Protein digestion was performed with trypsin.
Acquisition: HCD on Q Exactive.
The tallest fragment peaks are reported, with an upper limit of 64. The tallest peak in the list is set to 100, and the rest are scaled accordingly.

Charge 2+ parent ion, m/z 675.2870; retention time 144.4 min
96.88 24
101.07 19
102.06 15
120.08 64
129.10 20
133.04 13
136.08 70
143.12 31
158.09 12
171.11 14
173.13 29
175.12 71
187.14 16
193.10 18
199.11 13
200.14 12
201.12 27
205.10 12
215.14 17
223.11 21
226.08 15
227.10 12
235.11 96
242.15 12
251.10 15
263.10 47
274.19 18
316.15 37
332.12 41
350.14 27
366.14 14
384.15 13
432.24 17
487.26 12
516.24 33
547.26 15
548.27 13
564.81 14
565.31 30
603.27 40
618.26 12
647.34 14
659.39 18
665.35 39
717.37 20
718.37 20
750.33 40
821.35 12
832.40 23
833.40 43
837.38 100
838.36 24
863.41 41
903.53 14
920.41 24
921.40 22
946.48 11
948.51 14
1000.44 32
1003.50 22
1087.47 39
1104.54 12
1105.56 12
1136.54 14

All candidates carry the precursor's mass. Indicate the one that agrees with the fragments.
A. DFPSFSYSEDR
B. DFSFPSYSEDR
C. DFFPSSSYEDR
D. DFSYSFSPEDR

Answer: D
Matched b and y ions: 3 for A, 5 for B, 3 for C and 8 for D.

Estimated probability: 99%
Fragment ions: 175.12 y1 | 516.24 y4 | 603.27 y5 | 837.38 y7 | 1000.44 y8 | 1087.47 y9 | 263.10 b2 | 350.14 b3 | 158.09 y1-NH3 | 332.12 b3-H2O | 235.11 a2 | 199.11 PE-CO internal | 223.11 SY-CO internal | 227.10 PE internal | 251.10 SY internal | 102.06 imm(E) | 120.08 imm(F) | 136.08 imm(Y)